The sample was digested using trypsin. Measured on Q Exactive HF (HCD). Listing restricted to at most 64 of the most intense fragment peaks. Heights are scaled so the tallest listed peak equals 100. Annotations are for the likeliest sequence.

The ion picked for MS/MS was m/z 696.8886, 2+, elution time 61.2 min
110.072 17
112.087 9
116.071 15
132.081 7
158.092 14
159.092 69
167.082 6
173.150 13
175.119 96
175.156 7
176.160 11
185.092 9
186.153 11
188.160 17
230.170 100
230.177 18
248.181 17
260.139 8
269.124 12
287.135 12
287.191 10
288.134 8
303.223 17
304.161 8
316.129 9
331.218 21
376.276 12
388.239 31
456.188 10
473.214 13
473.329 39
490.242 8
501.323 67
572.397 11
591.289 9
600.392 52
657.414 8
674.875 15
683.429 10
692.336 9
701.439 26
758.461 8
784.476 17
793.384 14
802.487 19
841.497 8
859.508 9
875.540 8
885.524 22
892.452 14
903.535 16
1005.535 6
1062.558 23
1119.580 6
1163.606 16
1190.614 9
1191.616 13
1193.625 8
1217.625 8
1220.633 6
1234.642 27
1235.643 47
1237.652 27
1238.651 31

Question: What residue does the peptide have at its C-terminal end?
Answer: Arginine, i.e. R.

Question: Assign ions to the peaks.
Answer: 112.09: imm R-NH3, 158.09: y(1)-NH3, 159.09: imm W, 175.12: y(1), 230.17: whole tag, 260.14: int. TW-CO, 287.14: y(2)-NH3, 288.13: int. TW, 303.22: a(1), 304.16: y(2), 316.13: int. WE, 331.22: b(1), 388.24: b(2), 473.21: y(3)-NH3, 473.33: a(3), 490.24: y(3), 501.32: b(3), 572.40: a(4), 591.29: y(4), 600.39: b(4), 683.43: b(5)-H2O, 692.34: y(5), 701.44: b(5), 784.48: b(6)-H2O, 793.38: y(6), 802.49: b(6), 875.54: a(7), 885.52: b(7)-H2O, 892.45: y(7), 903.54: b(7), 1005.54: y(8), 1062.56: y(9)

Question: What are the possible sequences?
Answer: (+229.16)-TGLVTTTWER
Certainty: very strong, 99%

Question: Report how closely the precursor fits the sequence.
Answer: Error +1.1 ppm vs. calculated m/z 696.8879.

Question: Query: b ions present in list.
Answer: b1, b2, b3, b4, b5, b6 and b7.